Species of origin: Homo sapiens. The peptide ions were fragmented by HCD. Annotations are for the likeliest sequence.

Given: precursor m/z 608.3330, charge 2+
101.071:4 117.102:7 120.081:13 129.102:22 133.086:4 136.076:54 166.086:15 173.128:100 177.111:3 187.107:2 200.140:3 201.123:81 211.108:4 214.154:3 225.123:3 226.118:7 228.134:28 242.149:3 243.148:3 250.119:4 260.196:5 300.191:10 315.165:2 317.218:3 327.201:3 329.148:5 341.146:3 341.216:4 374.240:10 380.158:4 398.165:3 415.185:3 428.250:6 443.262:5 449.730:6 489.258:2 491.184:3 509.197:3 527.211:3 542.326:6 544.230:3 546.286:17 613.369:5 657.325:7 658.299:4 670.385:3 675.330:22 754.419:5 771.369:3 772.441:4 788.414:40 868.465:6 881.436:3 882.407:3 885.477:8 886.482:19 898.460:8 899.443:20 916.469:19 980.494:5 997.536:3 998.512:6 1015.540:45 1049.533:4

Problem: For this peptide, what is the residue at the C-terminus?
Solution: L/I, that is, leucine or isoleucine.

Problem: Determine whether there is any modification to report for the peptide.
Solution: No reportable modification.

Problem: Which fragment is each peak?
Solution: 260.196 = y2, 374.240 = y3, 489.258 = y4, 546.286 = y5, 675.330 = y6, 788.414 = y7, 916.469 = y8, 1015.540 = y9, 201.123 = b2, 300.191 = b3, 428.250 = b4, 670.385 = b6, 657.325 = y6-H2O, 658.299 = y6-NH3, 898.460 = y8-H2O, 899.443 = y8-NH3, 449.730 = y8-H2O 2+, 997.536 = y9-H2O, 998.512 = y9-NH3, 173.128 = a2, 200.140 = internal-VQ-CO, 214.154 = internal-QL-CO, 228.134 = internal-VQ, 242.149 = internal-QL, 327.201 = internal-VVQ, 341.216 = internal-VQL, 101.071 = imm. Q

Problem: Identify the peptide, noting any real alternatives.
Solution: TVVQLEGDNKL
Match confidence: confident